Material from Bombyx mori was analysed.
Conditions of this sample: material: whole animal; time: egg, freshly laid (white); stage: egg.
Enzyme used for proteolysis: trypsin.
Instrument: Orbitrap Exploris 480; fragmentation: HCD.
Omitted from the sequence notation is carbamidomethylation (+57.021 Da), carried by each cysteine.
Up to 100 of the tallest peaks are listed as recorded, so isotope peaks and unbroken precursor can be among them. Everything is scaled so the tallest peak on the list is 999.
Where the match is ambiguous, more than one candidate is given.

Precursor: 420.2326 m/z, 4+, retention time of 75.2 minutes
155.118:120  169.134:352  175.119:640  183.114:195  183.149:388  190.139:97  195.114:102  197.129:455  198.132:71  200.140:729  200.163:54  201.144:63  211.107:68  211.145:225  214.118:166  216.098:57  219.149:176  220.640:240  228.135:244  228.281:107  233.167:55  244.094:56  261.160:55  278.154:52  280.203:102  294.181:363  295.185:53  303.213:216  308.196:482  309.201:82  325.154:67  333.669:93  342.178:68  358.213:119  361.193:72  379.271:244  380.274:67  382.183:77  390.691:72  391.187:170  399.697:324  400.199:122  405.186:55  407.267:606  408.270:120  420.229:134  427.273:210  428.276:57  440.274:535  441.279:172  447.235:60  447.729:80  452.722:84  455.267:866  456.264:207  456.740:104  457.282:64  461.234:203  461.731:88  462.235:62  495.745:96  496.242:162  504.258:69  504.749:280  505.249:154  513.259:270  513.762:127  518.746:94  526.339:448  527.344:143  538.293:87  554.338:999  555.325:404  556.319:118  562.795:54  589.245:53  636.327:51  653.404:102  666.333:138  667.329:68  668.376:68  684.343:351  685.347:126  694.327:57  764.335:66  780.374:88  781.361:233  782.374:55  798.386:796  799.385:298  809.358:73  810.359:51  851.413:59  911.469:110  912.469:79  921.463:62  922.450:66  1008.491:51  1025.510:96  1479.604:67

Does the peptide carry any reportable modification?
No modification to report.

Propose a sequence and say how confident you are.
VPPIFVNLNEDHKR (prob. 98%)

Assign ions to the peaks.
{"169.134": "a2", "175.119": "y1", "183.149": "PI-CO internal", "195.114": "PP internal", "197.129": "b2", "198.132": "b2 iso1", "200.140": "NL-CO internal", "201.144": "NL-CO internal iso1", "211.145": "PI internal", "214.118": "VN internal", "216.098": "NE-CO internal", "220.640": "y3(2+)", "228.135": "NL internal", "233.167": "IF-CO internal", "244.094": "NE internal", "261.160": "IF internal", "278.154": "y4(2+)", "294.181": "b3", "295.185": "b3 iso1", "303.213": "y2", "308.196": "PPI internal", "309.201": "PPI internal iso1", "333.669": "y5-H2O(2+)", "342.178": "NLN internal", "358.213": "PIF internal", "379.271": "a4", "380.274": "a4 iso1", "390.691": "y6-H2O(2+)", "391.187": "y6-NH3(2+)", "399.697": "y6(2+)", "400.199": "y6(2+) iso1", "407.267": "b4", "408.270": "b4 iso1", "420.229": "prec(4+)", "440.274": "y3", "441.279": "y3 iso1", "447.235": "y7-H2O(2+)", "447.729": "y7-NH3(2+)", "455.267": "PPIF internal", "457.282": "PIFV internal", "504.258": "y8-H2O(2+)", "504.749": "y8-NH3(2+)", "505.249": "y8-NH3(2+) iso1", "513.259": "y8(2+)", "513.762": "y8(2+) iso1", "526.339": "a5", "527.344": "a5 iso1", "554.338": "b5", "562.795": "y9(2+)", "636.327": "y10(2+)", "653.404": "b6", "666.333": "y5-H2O", "668.376": "PPIFVN internal", "684.343": "y5", "685.347": "y5 iso1", "780.374": "y6-H2O", "781.361": "y6-NH3", "798.386": "y6", "799.385": "y6 iso1", "911.469": "y7", "912.469": "y7 iso1", "1008.491": "y8-NH3", "1025.510": "y8"}

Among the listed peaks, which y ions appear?
y1, y2, y3, y4, y5, y6, y7, y8, y9 and y10.

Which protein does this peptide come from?
NAD(P)-binding domain-containing protein (A0A8R2R8H8), residues 119 to 132.

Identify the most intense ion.
Identity of m/z 554.338: b5 - the first 5 residues (VPPIF), charge 1+.

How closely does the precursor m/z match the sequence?
The computed m/z is 420.2322; the error is therefore +0.9 ppm.